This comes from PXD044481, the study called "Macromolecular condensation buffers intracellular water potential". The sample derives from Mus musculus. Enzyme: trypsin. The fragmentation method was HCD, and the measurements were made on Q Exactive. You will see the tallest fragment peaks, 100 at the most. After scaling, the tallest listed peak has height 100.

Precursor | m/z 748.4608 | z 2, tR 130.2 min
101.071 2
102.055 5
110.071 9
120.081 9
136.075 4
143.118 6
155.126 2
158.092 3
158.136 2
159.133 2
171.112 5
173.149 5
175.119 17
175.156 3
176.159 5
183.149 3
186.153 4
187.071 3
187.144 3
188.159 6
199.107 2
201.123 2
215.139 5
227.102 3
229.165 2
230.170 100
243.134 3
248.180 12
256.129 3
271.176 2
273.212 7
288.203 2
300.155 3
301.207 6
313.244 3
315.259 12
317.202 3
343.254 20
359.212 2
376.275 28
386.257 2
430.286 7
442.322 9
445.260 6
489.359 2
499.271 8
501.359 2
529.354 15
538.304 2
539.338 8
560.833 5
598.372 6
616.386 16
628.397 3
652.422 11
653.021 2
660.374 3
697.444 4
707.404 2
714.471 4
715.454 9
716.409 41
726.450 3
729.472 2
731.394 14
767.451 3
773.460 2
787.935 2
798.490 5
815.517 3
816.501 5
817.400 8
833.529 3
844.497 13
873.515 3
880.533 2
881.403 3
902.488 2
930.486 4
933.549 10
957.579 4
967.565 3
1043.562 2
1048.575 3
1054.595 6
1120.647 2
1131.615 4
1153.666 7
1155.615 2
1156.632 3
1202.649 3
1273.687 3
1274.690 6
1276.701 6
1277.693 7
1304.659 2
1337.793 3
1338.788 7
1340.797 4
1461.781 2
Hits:
1. (+229.16)-IVSSLDLYK(+229.16), probability 0.99
Modifications: a TMT 6/10/11-plex tag on the N-terminus and a TMT 6/10/11-plex tag on K9; Molecular formula: C64[13C]8H120N12[15N]2O19; Monoisotopic mass: 1494.9063 Da; Precursor mass error: +0.5 ppm; Matched intensity: 43%; Backbone bonds with an ion: 8 of 8; Source protein: Sacsin (Sacs, Q9JLC8); Position in protein: 4238-4246; Species: Mus musculus; Neutral mass: 1494.907 Da; Residues whose order the peaks leave open: none
Annotated peaks:
  230.170 whole tag
  376.275 y1+
  343.254 b1+
  616.386 b4+
  529.354 b3+
  844.497 b6+
  315.259 a1+
  652.422 y3+
  442.322 b2+
  539.338 y2+
  1153.666 y8+
  598.372 b4-H2O+
  1054.595 y7+
  816.501 a6+
  957.579 b7+
  136.075 imm. Y
  767.451 y4+
  967.565 y6+
  501.359 a3+
  1120.647 b8+
  880.533 y5+
  729.472 b5+